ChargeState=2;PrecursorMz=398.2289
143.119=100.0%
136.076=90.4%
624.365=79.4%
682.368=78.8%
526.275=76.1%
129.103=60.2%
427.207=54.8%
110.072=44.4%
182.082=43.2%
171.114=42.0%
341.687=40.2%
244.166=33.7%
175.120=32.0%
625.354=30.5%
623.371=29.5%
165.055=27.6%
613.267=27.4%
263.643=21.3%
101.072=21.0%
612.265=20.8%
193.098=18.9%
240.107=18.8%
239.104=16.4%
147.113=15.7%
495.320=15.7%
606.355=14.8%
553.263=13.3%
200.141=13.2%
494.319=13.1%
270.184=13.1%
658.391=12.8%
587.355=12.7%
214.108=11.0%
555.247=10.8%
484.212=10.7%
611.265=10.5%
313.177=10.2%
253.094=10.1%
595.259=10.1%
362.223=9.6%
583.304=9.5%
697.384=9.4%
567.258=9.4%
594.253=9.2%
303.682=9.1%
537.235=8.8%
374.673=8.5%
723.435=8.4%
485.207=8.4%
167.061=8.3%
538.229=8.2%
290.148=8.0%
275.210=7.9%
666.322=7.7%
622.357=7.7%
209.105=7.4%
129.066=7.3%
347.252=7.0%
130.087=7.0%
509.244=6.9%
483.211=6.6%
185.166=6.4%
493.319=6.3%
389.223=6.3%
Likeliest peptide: LGVVHDR, very strong
Monoisotopic mass: 794.4399 Da | Intensity explained: 41% | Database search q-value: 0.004 | Specificity: one end was not made by the enzyme
Ions assigned: [(110.072, "H immonium"), (143.119, "a2"), (171.114, "b2"), (175.120, "y1"), (253.094, "internal-HD"), (263.643, "y4 2+"), (270.184, "b3"), (290.148, "y2"), (313.177, "y5 2+"), (341.687, "y6 2+"), (389.223, "p-H2O 2+"), (427.207, "y3"), (509.244, "y4-NH3"), (526.275, "y4"), (625.354, "y5"), (682.368, "y6")]

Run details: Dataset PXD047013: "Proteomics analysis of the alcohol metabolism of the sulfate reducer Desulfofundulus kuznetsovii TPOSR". The sample derives from Desulfofundulus sp. TPOSR. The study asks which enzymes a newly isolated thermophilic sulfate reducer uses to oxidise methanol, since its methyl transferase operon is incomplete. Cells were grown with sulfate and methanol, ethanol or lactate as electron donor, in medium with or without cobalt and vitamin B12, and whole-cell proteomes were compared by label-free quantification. Proteolysis was carried out with trypsin. Instrument and fragmentation method: Orbitrap Exploris 480, HCD.